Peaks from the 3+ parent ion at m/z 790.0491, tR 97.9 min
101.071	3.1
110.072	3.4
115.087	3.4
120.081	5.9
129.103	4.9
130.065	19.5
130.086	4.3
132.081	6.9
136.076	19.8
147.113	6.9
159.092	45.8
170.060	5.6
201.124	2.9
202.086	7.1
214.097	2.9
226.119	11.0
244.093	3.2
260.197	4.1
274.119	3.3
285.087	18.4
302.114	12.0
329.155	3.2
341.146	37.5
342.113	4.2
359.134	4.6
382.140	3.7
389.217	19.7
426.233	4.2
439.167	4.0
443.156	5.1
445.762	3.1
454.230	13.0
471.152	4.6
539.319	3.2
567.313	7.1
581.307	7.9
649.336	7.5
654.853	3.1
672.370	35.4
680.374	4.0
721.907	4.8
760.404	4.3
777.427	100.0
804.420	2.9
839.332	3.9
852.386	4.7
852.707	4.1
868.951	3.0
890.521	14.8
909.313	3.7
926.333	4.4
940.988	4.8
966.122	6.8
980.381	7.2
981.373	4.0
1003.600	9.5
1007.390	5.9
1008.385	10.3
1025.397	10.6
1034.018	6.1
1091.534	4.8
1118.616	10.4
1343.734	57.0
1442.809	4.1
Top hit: WN(+0.98)GEGSMYVPQDLLPVYRDK (prob. 99%)
Modifications: deamidation on N2
Calculated monoisotopic mass: 2367.1205 Da
Matched intensity: 81%
Cleavages seen: 14 of 19
Source protein: Pyridoxal kinase (Pdxk, Q8K183)
Protein's organism: Mus musculus
Measured neutral mass: 2367.125 Da
Residues the ladder does not order: G5-S6, M7-Y8, P10-Q11, Y17-D19
Annotation: imm Q = 101.071; y1-H2O = 129.103; y1-NH3 = 130.086; imm Y = 136.076; y1 = 147.113; imm W = 159.092; internal PQ = 226.119; internal QD = 244.093; a2 = 274.119; b2-NH3 = 285.087; b2 = 302.114; internal PQD = 341.146; b3-NH3 = 342.113; b3 = 359.134; y6++ = 389.217; internal GSMY = 439.167; y7++ = 445.762; internal PQDL = 454.230; b4-NH3 = 471.152; internal PQDLL = 567.313; y4 = 581.307; y11++ = 672.370; y5 = 680.374; y12++ = 721.907; y6-NH3 = 760.404; y6 = 777.427; y14++ = 868.951; y7 = 890.521; b8-NH3 = 909.313; b8 = 926.333; y16++ = 940.988; y8 = 1003.600; b9-H2O = 1007.390; b9-NH3 = 1008.385; b9 = 1025.397; y18++ = 1034.018; y19++ = 1091.534; y9 = 1118.616; y11 = 1343.734; y12 = 1442.809

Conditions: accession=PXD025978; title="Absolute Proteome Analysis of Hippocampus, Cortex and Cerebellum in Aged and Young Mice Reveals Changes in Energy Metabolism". Biological source: Mus musculus. Recorded for this sample: strain: C57BL/10J; extract: SDS lysate, MED FASP LysC and trypsin digest. Digestion: trypsin. Fragmentation was carried out by HCD, with Q Exactive HF as the instrument.